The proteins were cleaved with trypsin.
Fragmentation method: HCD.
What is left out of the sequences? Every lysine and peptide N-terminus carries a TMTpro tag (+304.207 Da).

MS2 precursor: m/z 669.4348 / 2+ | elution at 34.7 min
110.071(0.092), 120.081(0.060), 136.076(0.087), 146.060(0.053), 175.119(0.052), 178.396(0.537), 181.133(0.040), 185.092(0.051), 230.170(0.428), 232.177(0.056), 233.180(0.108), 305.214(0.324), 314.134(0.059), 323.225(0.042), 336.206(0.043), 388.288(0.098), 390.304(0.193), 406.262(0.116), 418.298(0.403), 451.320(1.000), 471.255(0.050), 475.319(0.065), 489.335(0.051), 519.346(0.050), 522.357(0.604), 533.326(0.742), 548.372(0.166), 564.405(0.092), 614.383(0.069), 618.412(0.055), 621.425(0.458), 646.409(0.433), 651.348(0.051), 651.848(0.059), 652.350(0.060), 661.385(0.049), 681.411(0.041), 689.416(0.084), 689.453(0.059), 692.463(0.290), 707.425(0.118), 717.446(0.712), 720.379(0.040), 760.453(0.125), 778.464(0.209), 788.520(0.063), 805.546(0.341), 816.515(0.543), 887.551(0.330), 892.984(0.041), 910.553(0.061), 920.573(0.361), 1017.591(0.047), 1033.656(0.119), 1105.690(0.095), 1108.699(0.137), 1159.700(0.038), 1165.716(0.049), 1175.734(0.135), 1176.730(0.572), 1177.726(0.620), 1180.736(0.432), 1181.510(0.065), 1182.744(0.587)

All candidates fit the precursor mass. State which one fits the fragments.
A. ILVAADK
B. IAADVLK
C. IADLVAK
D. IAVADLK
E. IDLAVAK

It is E, IDLAVAK.

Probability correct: 0.90
Runners-up: LDIAVAK 0.10
Assignments under the best match: {"y1": 451.32, "y2": 522.36, "y3": 621.43, "y4": 692.46, "y5": 805.55, "y6": 920.57, "b1": 418.30, "b2": 533.33, "b3": 646.41, "b4": 717.45, "b5": 816.52, "b6": 887.55, "y5-NH3": 788.52, "a1": 390.30, "a3": 618.41, "a4": 689.45, "cleaved tag": 305.21}